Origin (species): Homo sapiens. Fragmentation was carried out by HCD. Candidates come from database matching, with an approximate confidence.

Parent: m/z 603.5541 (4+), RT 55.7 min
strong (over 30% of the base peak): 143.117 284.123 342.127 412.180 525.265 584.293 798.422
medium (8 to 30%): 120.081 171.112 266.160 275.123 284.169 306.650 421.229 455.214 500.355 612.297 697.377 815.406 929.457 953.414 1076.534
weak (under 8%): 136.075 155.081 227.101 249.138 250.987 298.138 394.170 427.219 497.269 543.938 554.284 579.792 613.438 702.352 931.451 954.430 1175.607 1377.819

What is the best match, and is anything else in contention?
GIPGEQISPEDIVFMTIYHHK
Probability correct: 0.99

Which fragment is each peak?
y2: 284.169
y3: 421.229
y4: 584.293
y5: 697.377
y6: 798.422
y7: 929.457
y8: 1076.534
y9: 1175.607
y11^2+: 702.352
y13^2+: 815.406
y13^3+: 543.938
b2: 171.112
y2-H2O: 266.160
y9-NH3^2+: 579.792
a2: 143.117
PG internal: 155.081
PE internal: 227.101
HH internal: 275.123
PGE internal: 284.123
PED internal: 342.127
PGEQ internal: 412.180
ISPE internal: 427.219
PEDI internal: 455.214
PGEQI internal: 525.265
PEDIV internal: 554.284
PGEQIS internal: 612.297
imm F: 120.081
imm Y: 136.075

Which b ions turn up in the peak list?
b2.

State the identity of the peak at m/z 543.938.
m/z 543.938 is y13^3+: the last 13 residues (PEDIVFMTIYHHK), charge 3+.

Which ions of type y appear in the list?
y2, y3, y4, y5, y6, y7, y8, y9, y11 and y13.